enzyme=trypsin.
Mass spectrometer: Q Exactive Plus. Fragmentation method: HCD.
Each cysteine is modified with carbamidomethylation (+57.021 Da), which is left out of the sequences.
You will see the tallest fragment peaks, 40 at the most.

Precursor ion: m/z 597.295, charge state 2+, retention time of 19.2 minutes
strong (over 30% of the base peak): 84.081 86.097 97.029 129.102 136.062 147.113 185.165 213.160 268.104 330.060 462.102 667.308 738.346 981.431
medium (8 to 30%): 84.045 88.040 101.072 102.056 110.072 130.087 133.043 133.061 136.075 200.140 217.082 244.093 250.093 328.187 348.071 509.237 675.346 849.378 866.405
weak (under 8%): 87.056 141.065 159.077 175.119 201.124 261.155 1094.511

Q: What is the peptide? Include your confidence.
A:
1. VLDQAGTCTTK, confident, 99%

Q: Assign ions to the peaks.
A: 147.113 [y1], 509.237 [y4], 667.308 [y6], 738.346 [y7], 866.405 [y8], 981.431 [y9], 1094.511 [y10], 213.160 [b2], 328.187 [b3], 129.102 [y1-18], 130.087 [y1-17], 849.378 [y8-17], 185.165 [a2], 141.065 [internal GT-18], 159.077 [internal GT], 244.093 [internal DQ], 84.045 [Imm-Q-17], 84.081 [Imm-K-17], 86.097 [Imm-L/I], 88.040 [Imm-D], 101.072 [Imm-Q], 133.043 [Imm-C(cam)]

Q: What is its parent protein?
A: High cysteine membrane protein VSP-like (GL50803_0026981, A0A644EZB1, Giardia intestinalis), residues 747 to 757 (other genes whose proteins hold it: 3).

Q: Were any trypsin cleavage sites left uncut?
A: There are none.

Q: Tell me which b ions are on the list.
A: b2 and b3.

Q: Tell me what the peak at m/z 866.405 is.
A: The peak at m/z 866.405 is y8: the last 8 residues (QAGTCTTK), charge 1+.